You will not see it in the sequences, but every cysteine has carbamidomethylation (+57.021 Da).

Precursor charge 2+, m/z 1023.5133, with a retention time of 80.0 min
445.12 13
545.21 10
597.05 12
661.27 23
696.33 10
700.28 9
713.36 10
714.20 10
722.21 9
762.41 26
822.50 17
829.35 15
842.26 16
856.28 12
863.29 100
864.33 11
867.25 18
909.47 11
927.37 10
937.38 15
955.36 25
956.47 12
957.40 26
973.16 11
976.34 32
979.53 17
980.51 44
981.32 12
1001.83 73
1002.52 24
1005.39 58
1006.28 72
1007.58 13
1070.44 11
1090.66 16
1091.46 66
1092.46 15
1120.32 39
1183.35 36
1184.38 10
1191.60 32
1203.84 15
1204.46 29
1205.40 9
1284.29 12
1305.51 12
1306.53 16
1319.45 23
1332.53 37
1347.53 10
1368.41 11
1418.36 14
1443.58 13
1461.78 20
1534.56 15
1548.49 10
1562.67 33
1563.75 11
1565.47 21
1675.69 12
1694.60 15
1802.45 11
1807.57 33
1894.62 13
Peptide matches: {"IQEITEQLDITTSEYEK[Label:13C(6)]": "99%"}
Modifications: a heavy SILAC label on K17 | Calculated mass: 2045.0148 Da | Precursor error: -1.3 ppm | Backbone bonds with an ion: 9 of 16 | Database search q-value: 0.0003 | Protein match: 60 kDa heat shock protein, mitochondrial (Hspd1, P63038) | Taxon: Mus musculus | Order taken from the database: I1-E3, T5-E6, S13-E14, Y15-K17
Annotation:
445.12,y3
661.27,y5
696.33,b6-H2O
714.20,b6
829.35,y14-H2O++
842.26,b7
863.29,y7
864.33,y7 M+1
927.37,a8
937.38,b8-H2O
955.36,b8
956.47,b8 M+1
976.34,y8
1070.44,b9
1091.46,y9
1092.46,y9 M+1
1204.46,y10
1205.40,y10 M+1
1332.53,y11
1443.58,y12-H2O
1562.67,y13
1563.75,y13 M+1
1675.69,y14

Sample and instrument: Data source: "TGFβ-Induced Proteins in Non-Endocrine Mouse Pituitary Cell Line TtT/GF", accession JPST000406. Sample origin: Mus musculus. Sample details: strain: TtT/GF; material: cultured cells; silac mix: vehicle (light) and TGFβ (heavy); fraction: fraction 2. The enzyme used for digestion was trypsin. MS used: LTQ Orbitrap. Fragment tolerance: 0.5 m/z.